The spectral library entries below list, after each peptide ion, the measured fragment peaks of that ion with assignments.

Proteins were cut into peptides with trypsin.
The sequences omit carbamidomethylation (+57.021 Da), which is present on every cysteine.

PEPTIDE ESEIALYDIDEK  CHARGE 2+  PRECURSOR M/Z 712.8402
211.375	8	?
226.124	8	?
310.097	18	?
327.163	10	?
328.105	45	?
328.112	30	b3-H2O+
346.120	75	b3+
346.147	7	?
363.191	8	?
391.177	23	y3+
399.256	6	?
403.159	15	?
413.198	16	?
431.205	6	?
441.194	43	b4-H2O+
459.206	22	b4+
468.231	6	?
472.721	7	?
473.180	7	?
492.187	6	?
495.218	9	?
502.247	14	a5+
504.266	10	y4+
512.229	53	b5-H2O+
530.220	8	?
530.238	9	b5+
550.322	6	?
577.301	9	?
578.316	6	?
598.293	8	?
603.243	6	?
619.289	79	y5+
620.791	6	?
625.310	8	b6-H2O+
626.327	8	?
643.332	6	b6+
644.323	12	?
655.797	6	?
670.898	7	?
691.306	8	?
691.784	6	?
695.844	7	?
705.344	7	?
707.963	7	?
746.336	7	?
747.357	11	?
749.327	14	?
782.347	95	y6+
783.389	7	?
837.424	15	?
895.437	79	y7+
909.398	9	?
940.471	6	?
950.469	7	?
966.475	100	y8+
1022.496	7	?
1027.562	20	?
1061.600	10	?
1131.534	20	b10-H2O+
1405.601	23	?
1405.611	24	?
1406.701	14	?
1425.656	17	?
1425.744	40	?
Certainty: 0.99